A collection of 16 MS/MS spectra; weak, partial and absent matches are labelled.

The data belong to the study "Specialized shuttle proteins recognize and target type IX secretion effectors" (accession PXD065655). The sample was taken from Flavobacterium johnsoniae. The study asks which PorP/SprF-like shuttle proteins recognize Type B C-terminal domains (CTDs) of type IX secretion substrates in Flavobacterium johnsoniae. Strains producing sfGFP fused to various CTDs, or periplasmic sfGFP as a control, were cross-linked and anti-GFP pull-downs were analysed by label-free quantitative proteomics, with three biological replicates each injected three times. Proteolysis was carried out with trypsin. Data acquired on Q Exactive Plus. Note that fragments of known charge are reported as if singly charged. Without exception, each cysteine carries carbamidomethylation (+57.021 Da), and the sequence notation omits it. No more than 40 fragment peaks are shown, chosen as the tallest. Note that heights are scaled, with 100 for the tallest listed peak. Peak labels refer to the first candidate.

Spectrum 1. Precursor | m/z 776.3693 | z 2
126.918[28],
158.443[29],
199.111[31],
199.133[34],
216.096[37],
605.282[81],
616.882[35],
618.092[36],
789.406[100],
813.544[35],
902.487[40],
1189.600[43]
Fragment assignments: y5 (605.28), y7 +AI (789.41), y8 +I (902.49), y11 +TDA (1189.60), b2 +TN (216.10)
Matches:
#1 TNM[+15.9949]TDAIAISNEQK (90%)
Bonds covered: 5 of 13

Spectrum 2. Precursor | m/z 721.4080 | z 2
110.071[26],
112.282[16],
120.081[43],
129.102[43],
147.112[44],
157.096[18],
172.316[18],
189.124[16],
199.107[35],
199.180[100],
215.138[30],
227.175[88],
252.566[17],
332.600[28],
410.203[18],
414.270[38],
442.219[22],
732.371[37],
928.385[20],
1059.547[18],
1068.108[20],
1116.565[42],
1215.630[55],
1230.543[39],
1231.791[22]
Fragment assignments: y1 +K (147.11), y4 +PAV (414.27), y7 +CGT (732.37), y10 +EVV (1059.55), y11 +G (1116.57), y12 +V (1215.63), b2 +LI (227.18), y1-18 (129.10), a2 (199.18), internal VG (157.10), internal TP (199.11)
Matches:
#1 LIVGEVVCGTPAVK (90%)
Bonds covered: 6 of 13

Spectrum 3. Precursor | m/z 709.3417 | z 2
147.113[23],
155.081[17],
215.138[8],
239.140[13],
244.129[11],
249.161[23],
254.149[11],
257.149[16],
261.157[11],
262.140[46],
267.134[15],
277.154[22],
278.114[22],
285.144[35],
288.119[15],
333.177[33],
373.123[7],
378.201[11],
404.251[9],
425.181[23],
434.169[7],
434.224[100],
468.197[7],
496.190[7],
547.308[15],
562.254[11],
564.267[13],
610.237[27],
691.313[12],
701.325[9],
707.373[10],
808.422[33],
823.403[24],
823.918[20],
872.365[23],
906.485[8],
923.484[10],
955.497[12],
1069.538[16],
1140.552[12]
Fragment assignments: y1 +K (147.11), y2 +N (261.16), y6 (707.37), y7 +T (808.42), y8 +F (955.50), y9 +N (1069.54), y10 +A (1140.55), b3 +GGY (278.11), y2-17 (244.13)
Matches:
#1 GGYANFTGEFLNK (99%)
Bonds covered: 7 of 12

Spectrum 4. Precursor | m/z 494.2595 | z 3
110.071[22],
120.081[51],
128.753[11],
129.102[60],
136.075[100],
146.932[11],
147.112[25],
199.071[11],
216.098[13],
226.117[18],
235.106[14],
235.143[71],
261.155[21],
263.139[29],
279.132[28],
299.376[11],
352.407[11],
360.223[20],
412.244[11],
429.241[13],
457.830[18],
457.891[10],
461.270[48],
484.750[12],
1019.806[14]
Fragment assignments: y1 +K (147.11), y2 +N (261.16), y3 +V (360.22), y4 +T (461.27), b2 +VY (263.14), y1-18 (129.10), a2 (235.14), internal GTG (216.10), imm(Y) (136.08)
Matches:
#1 VYVSEGTGNITVNK (90%)
Bonds covered: 5 of 13

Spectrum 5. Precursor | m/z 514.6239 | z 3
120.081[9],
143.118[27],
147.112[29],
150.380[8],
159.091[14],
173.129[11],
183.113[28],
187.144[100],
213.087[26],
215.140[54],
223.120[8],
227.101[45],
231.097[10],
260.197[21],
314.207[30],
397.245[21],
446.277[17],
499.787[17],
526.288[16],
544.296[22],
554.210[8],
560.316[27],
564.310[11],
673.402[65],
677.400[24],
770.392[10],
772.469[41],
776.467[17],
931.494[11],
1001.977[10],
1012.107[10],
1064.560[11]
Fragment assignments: y1 +K (147.11), y2 +I (260.20), y3 +W (446.28), y4 +N (560.32), y5 +I (673.40), y6 +V (772.47), y8^2+ +PE (499.79), y9^2+ +E (564.31), b2 +TL (215.14), b3 +V (314.21), b5 +TE (544.30), b7 +PE (770.39), b4-18 (397.25), b5-18 (526.29), a2 (187.14), internal TE-18 (213.09), internal EP (227.10), internal TE (231.10), imm(W) (159.09)
Matches:
#1 TLVTEPEVINWIK (99%)
Bonds covered: 10 of 12

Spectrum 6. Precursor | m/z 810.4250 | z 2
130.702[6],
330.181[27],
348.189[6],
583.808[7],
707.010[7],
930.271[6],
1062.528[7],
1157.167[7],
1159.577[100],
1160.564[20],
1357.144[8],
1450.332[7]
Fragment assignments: y10 (1062.53), y11 +P (1159.58), b3 +FSL (348.19), b3-18 (330.18)
Matches:
#1 FSLLPPDNATGNFVK (60%)

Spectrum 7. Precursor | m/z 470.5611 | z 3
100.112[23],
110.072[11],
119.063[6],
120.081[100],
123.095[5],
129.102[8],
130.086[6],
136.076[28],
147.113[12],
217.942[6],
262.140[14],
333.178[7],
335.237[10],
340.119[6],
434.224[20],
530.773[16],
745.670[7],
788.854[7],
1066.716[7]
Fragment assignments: y1 +K (147.11), y2 +D (262.14), y3 +A (333.18), y1-18 (129.10), y1-17 (130.09)
Matches:
#1 KAAM[+15.9949]SDRVDSADK (90%)
Bonds covered: 3 of 12

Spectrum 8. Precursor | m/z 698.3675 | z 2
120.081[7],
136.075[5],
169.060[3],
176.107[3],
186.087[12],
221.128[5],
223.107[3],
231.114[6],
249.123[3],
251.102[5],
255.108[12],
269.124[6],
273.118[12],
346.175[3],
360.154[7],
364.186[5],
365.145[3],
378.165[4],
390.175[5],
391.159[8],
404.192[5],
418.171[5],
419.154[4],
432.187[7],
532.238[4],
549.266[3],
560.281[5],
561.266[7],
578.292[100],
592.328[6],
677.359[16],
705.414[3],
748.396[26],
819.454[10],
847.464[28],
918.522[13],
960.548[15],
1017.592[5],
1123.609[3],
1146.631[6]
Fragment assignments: y5 (578.29), y7 +GL (748.40), y5-17 (561.27), internal PYNG (432.19), imm(Y) (136.08)
Matches:
#1 LEYKNGLPYNGK (60%)

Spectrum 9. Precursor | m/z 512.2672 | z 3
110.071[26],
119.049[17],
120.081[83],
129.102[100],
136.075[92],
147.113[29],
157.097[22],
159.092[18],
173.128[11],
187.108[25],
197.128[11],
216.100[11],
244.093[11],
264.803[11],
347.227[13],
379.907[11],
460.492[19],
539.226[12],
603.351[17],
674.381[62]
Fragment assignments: y1 +K (147.11), y3 +SL (347.23), y5 +QQ (603.35), y6 +A (674.38), b2 +GV (157.10), a2 (129.10), internal NE (244.09), imm(F) (120.08)
Matches:
#1 GVNESNFLAQQSLK (90%)
Bonds covered: 5 of 13

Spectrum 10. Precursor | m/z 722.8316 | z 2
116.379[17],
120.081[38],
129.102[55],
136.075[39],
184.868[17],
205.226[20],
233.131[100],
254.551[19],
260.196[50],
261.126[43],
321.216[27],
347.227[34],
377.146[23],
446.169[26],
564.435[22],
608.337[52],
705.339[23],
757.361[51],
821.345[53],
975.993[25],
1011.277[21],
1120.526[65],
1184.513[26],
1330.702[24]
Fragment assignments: y7 (821.35), y10 +SYL (1184.51), b2 +M[+15.9949]I (261.13), y7-64 (757.36), a2 (233.13), imm(Y) (136.08)
Matches:
#1 M[+15.9949]ISYLANEM[+15.9949]NAR (60%)

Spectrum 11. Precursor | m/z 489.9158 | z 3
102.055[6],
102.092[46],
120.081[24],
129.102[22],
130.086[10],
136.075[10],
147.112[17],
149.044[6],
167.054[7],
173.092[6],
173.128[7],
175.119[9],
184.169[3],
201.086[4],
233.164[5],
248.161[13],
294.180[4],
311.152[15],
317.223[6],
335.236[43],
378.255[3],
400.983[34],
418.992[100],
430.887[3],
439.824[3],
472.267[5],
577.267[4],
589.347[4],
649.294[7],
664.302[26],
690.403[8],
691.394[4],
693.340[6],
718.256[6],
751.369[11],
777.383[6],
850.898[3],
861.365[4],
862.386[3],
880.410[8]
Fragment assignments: y1 +K (147.11), y2 +T (248.16), y6 (690.40), b5 (649.29), y1-18 (129.10), y1-17 (130.09), b7-18 (861.37), imm(E) (102.06), imm(F) (120.08)
Matches:
#1 TDREFETVELTK (90%)
Bonds covered: 4 of 11

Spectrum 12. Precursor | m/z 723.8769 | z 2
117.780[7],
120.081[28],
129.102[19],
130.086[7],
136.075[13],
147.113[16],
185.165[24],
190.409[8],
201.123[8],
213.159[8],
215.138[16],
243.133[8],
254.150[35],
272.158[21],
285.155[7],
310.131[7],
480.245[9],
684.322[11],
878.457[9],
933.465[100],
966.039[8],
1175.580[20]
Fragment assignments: y1 +K (147.11), y4 +FEG (480.25), y8 (933.47), y10 +LE (1175.58), b3 +ATV (272.16), y1-18 (129.10), y1-17 (130.09), b3-18 (254.15), internal VL-28 (185.17), internal TV (201.12), internal VL (213.16), internal LE-28 (215.14), internal LE (243.13), imm(F) (120.08)
Matches:
#1 ATVLEPLQDFEGK (90%)
Bonds covered: 4 of 12

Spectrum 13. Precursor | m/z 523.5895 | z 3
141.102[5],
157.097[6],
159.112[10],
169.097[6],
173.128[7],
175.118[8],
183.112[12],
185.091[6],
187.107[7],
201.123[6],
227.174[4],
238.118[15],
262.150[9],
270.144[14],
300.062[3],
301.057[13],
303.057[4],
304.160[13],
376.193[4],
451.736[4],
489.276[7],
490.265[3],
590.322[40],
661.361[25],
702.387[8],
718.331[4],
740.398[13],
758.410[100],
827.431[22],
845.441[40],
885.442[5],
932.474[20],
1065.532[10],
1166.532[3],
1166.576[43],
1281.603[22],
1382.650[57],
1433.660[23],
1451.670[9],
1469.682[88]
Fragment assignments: y1 +R (175.12), y2 +E (304.16), y5 +IRE (702.39), y7^2+ +AE (451.74), y8 +Y (1065.53), y9 +T (1166.58), y10 +D (1281.60), y11 +T (1382.65), y12 +S (1469.68), b2 +VS (187.11), y7-17 (885.44), y12-18 (1451.67), b2-18 (169.10), b3-18 (270.14), a2 (159.11)
Matches:
#1 VSTDTYAEIREER (99%)
Bonds covered: 9 of 12

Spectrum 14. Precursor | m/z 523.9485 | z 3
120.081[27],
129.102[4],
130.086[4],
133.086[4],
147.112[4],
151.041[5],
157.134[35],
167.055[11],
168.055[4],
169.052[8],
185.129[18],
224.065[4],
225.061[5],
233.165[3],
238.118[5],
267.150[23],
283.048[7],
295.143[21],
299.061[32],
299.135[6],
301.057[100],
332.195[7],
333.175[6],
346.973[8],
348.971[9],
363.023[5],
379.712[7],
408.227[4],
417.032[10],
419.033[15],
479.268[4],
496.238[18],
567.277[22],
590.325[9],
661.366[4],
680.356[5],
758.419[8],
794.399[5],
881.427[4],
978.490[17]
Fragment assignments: y1 +K (147.11), y3 +GE (333.18), y4 +Y (496.24), y5 +A (567.28), y6 +L (680.36), y7 +N (794.40), y8 +S (881.43), y9 +P (978.49), b2 +AI (185.13), b3 +F (332.20), b4 +F (479.27), y1-18 (129.10), y1-17 (130.09), b7-18 (758.42), a2 (157.13), internal PSN (299.14), internal IFF (408.23), imm(F) (120.08)
Matches:
#1 AIFFLPSNLAYGEK (99%)
Bonds covered: 11 of 13

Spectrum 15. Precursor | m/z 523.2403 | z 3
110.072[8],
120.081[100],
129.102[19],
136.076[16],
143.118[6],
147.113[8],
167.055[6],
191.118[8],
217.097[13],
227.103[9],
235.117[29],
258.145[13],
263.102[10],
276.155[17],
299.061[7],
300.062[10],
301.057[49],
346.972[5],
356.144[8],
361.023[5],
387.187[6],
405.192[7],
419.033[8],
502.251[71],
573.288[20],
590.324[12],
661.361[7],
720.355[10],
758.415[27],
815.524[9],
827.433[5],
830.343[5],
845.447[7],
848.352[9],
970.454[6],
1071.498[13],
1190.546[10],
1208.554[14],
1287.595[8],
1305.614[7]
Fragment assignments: y1 +K (147.11), y2 +E (276.16), y3 +E (405.19), y4 +P (502.25), y5 +A (573.29), y6 +F (720.36), y8 +SY (970.45), y9 +T (1071.50), y10 +H (1208.55), y11 +P (1305.61), b2 +FD (263.10), b7 (848.35), y1-18 (129.10), y2-18 (258.15), y3-18 (387.19), y10-18 (1190.55), y11-18 (1287.60), b7-18 (830.34), internal PE (227.10), internal PH (235.12), internal PEE (356.14), imm(H) (110.07), imm(F) (120.08), imm(Y) (136.08)
Matches:
#1 FDPHTSYFAPEEK (99%)
Bonds covered: 10 of 12

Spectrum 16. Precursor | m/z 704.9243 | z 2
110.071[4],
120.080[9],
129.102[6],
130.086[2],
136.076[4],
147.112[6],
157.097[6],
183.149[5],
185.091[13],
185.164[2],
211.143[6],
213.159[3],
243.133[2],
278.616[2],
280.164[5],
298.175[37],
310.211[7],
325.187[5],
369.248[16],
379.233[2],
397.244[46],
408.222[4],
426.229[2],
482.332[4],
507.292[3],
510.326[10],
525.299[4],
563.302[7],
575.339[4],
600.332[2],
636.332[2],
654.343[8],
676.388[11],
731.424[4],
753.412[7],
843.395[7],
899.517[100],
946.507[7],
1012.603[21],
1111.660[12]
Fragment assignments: y1 +K (147.11), y5 (575.34), y7 +GV (731.42), y9 +PA (899.52), y10 +I (1012.60), y11 +V (1111.66), b2 +SP (185.09), b3 +I (298.18), b4 +V (397.24), b5 +I (510.33), y1-18 (129.10), y1-17 (130.09), b3-18 (280.16), b4-18 (379.23), a2 (157.10), a4 (369.25), a5 (482.33), internal PI-28 (183.15), internal IV-28 (185.16), internal PI (211.14), internal IV (213.16), internal PIV (310.21), internal PAGV (325.19), internal PAGVTV (525.30)
Matches:
#1 SPIVIPAGVTVEVK (99%)
Bonds covered: 7 of 13